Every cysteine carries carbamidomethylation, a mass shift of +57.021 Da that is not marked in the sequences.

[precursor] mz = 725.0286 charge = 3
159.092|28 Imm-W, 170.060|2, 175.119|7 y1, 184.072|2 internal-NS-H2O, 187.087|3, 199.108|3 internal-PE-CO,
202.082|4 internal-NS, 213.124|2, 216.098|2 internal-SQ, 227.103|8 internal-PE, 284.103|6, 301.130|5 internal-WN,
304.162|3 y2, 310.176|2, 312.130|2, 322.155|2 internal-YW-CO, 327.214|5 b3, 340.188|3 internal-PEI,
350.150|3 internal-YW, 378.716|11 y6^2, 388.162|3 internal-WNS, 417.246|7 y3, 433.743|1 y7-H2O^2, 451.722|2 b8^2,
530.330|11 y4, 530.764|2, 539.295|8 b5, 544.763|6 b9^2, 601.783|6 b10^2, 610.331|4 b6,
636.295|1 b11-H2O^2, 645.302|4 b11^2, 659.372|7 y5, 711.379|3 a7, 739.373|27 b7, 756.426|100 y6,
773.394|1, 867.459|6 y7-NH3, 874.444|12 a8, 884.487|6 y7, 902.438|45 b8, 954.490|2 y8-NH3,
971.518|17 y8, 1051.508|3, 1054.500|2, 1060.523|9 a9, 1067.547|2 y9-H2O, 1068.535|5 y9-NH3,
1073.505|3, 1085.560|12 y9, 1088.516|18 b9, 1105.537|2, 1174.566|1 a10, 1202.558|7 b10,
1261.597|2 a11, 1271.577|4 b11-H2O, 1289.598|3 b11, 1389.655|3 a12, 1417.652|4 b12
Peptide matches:
  LGRPDAEYWNSQPEILER [99%]
PTMs: none
Formula: C96H145N27O31
Mass error: +1.8 ppm
Explained intensity: 94%
Measured neutral mass: 2172.064 Da

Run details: The experiment did not involve protease digestion of the sample. MS/MS acquired on Q Exactive.